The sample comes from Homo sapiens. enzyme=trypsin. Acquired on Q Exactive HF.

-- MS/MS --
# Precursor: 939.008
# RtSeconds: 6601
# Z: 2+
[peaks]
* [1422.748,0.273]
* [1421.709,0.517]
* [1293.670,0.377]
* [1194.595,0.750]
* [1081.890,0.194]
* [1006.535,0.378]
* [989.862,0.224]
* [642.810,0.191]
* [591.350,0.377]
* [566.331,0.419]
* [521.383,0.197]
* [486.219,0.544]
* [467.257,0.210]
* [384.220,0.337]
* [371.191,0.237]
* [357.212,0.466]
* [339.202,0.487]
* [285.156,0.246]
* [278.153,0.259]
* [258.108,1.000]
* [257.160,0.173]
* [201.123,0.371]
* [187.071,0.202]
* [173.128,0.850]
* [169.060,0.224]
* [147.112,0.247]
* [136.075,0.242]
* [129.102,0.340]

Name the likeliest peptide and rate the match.
TVVGVGAVGMAC[Carbamidomethyl]AISILMK [0.99]

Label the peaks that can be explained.
- y1-H2O, 129.102
- y1, 147.112
- a2, 173.128
- b2, 201.123
- y2, 278.153
- internal-GVGA, 285.156
- b4-H2O, 339.202
- b4, 357.212
- b7-H2O, 566.331
- y5, 591.350
- y9, 1006.535
- y11, 1194.595
- y12, 1293.670